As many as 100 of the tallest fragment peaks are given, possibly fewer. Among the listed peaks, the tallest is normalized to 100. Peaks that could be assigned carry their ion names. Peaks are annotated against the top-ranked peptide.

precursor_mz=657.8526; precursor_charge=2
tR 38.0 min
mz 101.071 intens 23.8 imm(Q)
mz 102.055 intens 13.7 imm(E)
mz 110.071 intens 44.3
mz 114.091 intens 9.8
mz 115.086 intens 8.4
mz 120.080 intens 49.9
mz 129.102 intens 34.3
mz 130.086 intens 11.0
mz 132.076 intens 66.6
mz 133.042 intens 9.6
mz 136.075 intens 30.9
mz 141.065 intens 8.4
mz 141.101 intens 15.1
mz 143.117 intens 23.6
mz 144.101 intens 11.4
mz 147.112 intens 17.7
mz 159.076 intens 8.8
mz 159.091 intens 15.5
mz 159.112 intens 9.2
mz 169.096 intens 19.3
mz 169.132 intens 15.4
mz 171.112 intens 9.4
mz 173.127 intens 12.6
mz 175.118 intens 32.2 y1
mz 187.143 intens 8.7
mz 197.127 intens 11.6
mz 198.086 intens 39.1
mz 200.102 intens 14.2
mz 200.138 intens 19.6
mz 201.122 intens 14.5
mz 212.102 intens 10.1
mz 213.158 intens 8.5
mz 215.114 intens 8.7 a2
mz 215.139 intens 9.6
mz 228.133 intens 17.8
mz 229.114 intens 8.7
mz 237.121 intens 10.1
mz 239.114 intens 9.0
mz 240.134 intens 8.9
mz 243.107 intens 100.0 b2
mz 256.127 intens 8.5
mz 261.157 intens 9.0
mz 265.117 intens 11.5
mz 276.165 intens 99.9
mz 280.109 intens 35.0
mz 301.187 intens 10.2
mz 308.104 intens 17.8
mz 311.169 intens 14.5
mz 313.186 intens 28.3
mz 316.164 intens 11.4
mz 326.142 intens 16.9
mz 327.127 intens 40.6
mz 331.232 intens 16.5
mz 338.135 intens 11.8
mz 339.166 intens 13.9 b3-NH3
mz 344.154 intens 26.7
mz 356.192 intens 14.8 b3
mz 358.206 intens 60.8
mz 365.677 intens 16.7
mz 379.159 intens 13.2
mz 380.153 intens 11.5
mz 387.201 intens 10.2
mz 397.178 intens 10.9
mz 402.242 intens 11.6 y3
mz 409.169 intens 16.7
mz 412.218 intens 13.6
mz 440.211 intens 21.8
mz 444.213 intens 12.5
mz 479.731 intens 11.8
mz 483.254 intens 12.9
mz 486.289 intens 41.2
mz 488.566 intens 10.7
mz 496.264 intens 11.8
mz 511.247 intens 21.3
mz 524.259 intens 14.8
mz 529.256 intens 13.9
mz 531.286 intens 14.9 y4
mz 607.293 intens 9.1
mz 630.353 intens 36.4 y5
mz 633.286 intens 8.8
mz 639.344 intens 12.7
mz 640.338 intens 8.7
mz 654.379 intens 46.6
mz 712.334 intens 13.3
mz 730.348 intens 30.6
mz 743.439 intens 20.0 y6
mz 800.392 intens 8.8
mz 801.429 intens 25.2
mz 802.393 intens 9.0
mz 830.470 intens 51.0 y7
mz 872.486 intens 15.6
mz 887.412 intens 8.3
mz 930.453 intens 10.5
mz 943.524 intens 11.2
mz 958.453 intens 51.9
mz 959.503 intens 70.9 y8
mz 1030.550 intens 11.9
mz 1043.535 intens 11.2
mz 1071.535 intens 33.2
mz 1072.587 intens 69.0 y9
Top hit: [+57.0215]-GQLESIVENIR
Confidence: 70%
Precursor neutral mass: 1313.691 Da

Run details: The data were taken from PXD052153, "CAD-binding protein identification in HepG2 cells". Sample from Homo sapiens. Digestion of the proteins employed trypsin. Instrument = Q Exactive; fragmentation = HCD.